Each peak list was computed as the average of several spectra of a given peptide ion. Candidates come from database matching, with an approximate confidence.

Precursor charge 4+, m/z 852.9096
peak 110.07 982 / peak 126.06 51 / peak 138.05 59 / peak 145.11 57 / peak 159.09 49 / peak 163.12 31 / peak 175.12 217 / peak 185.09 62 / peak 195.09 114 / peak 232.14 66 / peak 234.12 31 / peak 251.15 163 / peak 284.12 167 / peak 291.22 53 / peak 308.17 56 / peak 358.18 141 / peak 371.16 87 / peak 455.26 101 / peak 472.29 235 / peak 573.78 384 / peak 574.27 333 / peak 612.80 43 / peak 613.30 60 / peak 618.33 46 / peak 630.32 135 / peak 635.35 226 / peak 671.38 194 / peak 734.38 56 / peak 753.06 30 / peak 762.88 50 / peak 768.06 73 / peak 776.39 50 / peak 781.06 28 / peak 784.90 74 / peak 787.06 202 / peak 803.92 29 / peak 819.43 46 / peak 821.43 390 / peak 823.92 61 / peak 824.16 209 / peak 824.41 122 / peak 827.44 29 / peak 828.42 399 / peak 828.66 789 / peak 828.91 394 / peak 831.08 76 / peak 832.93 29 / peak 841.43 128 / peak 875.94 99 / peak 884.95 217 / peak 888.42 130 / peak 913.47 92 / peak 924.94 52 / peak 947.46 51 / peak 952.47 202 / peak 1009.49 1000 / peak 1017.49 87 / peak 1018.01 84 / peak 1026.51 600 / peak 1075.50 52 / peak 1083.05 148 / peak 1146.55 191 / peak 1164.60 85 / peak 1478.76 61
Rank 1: (itraq4)-SGS(ph)TDSLNPRPQTTISPADLHGMWYPTVR
Conf.: leaning
Other possibilities: (itraq4)-SGST(ph)DSLNPRPQTTISPADLHGMWYPTVR [doubtful]; (itraq4)-SGSTDS(ph)LNPRPQTTISPADLHGMWYPTVR [doubtful]; (itraq4)-S(ph)GSTDSLNPRPQTTISPADLHGMWYPTVR [doubtful]
Protein's organism: Mus musculus
Marked peaks for the leading candidate: 1009.49 -> y(8), 110.07 -> imm H, 828.66 -> prec-H3PO4(4+)+i, 1026.51 -> b(19)-H3PO4(2+), 828.42 -> prec-H3PO4(4+), 828.91 -> prec-H3PO4(4+)+2i, 821.43 -> y(6), 573.78 -> y(9)(2+), 472.29 -> y(4), 635.35 -> y(5), 175.12 -> y(1), 884.95 -> b(16)-H3PO4(2+), 952.47 -> y(7), 1146.55 -> y(9), 284.12 -> int PAD, 251.15 -> int LH, 1083.05 -> b(20)-H3PO4(2+), 358.18 -> b(3)-H3PO4, 630.32 -> y(10)(2+), 888.42 -> b(8)-H3PO4, 841.43 -> b(15)-H3PO4(2+), 195.09 -> int HG, 455.26 -> y(4)-NH3, 371.16 -> int SPAD, 784.90 -> b(14)-H3PO4(2+), 232.14 -> b(1), 185.09 -> int SP, 145.11 -> tag ion, 308.17 -> int LHG, 1075.50 -> b(19)(2+), 159.09 -> imm W, 618.33 -> y(5)-NH3

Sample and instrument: The sample under study is from Mus musculus. Which fragmentation method? HCD.